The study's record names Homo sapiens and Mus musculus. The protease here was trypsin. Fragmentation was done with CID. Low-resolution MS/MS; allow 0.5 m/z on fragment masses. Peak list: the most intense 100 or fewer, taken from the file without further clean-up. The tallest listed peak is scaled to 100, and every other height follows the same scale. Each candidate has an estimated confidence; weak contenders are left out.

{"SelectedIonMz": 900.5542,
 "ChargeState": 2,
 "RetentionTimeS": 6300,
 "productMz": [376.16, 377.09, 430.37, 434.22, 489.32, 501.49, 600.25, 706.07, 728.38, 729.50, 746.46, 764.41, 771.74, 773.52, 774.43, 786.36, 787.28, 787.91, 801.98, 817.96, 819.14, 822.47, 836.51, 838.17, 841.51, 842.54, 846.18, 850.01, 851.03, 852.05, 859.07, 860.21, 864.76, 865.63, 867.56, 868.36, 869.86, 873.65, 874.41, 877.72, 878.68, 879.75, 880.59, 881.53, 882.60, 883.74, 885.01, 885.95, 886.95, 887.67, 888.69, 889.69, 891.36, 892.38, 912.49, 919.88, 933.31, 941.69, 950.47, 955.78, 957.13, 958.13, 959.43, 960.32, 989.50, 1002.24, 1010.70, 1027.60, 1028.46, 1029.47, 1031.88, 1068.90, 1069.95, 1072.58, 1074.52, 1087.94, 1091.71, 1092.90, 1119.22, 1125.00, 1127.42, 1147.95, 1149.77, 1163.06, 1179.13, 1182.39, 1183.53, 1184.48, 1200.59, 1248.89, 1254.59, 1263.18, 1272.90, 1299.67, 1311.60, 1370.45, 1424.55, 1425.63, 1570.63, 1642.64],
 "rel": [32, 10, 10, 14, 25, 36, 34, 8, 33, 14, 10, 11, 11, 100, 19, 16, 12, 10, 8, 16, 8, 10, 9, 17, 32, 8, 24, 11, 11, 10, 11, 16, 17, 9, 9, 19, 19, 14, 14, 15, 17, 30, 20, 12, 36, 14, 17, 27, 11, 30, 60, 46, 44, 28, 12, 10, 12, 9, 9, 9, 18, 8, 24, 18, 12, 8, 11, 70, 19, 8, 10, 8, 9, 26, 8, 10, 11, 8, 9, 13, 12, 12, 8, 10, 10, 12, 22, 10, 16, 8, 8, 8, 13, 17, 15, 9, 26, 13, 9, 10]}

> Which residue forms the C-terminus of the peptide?
Lysine, symbol K.

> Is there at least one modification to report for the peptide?
Yes, the peptide carries a TMT 6/10/11-plex tag on the N-terminus and a TMT 6/10/11-plex tag on K13.

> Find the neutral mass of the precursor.
A neutral mass of 1799.094 Da follows from (m/z − 1.00728) × 2.

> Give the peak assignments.
376.16 → y1
489.32 → y2
773.52 → y5
888.69 → y6
959.43 → y7
1072.58 → y8
1200.59 → y9
1299.67 → y10
430.37 → b2
501.49 → b3
600.25 → b4
728.38 → b5
841.51 → b6
912.49 → b7
1027.60 → b8
1311.60 → b11
891.36 → p-H2O^2
377.09 → y1 M+1
729.50 → b5 M+1
774.43 → y5 M+1
842.54 → b6 M+1
960.32 → y7 M+1
1028.46 → b8 M+1

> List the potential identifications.
[+229.1629]-SLAVQLADGQVLK[+229.1629]
Certainty: confident, 99%